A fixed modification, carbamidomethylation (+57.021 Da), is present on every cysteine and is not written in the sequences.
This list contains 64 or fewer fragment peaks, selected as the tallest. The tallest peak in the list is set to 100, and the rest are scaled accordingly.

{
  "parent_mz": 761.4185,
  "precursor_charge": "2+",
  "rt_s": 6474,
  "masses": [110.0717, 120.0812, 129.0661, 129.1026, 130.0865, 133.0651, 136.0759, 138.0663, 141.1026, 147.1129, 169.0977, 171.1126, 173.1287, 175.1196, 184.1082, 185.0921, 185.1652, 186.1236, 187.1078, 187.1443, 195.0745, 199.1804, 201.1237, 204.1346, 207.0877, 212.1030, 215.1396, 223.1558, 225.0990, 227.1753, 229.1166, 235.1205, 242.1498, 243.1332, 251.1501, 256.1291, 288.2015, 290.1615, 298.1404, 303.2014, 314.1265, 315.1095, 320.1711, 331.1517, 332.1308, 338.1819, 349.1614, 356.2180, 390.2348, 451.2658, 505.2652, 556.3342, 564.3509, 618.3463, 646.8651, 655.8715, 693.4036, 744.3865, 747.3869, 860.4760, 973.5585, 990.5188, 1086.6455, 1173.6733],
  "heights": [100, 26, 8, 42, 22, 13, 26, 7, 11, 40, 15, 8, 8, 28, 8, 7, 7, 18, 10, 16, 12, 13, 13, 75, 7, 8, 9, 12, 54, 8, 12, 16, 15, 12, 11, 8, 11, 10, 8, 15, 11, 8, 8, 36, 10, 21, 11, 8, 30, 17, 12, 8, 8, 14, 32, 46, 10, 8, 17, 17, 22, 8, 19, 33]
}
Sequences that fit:
1) NPHSIIIELDSVGK (prob. 0.99)
PTMs: none
Elemental formula: C67H112N18O22
Theoretical neutral mass: 1520.8199 Da
Mass error: +1.7 ppm
Share of listed intensity explained: 73%
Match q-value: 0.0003
Protein's organism: Caenorhabditis elegans
Measured neutral mass: 1520.822 Da
Peak labels:
110.0717 immonium H
129.1026 y1-H2O
130.0865 y1-NH3
147.1129 y1
173.1287 int(SI-CO)
184.1082 a2
186.1236 y2-H2O
187.1078 y2-NH3
195.0745 b2-NH3
199.1804 int(II-CO)
201.1237 int(SI)
204.1346 y2
207.0877 int(HS-H2O)
212.1030 b2
215.1396 int(IE-CO)
225.0990 int(HS)
227.1753 int(II)
229.1166 int(LD)
235.1205 int(PH)
243.1332 int(IE)
303.2014 y3
320.1711 int(HSI-H2O)
331.1517 b3-H2O
338.1819 int(HSI)
349.1614 b3
356.2180 int(IIE)
390.2348 y4
451.2658 int(HSII)
505.2652 y5
618.3463 y6
646.8651 y12-H2O++
655.8715 y12++
747.3869 y7
860.4760 y8
973.5585 y9
1086.6455 y10
1173.6733 y11

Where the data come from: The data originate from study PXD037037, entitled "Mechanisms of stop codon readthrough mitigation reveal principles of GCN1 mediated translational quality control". Organisms in this study: Caenorhabditis elegans and Homo sapiens. The sample was digested using trypsin. Fragmentation: HCD; instrument: Q Exactive HF.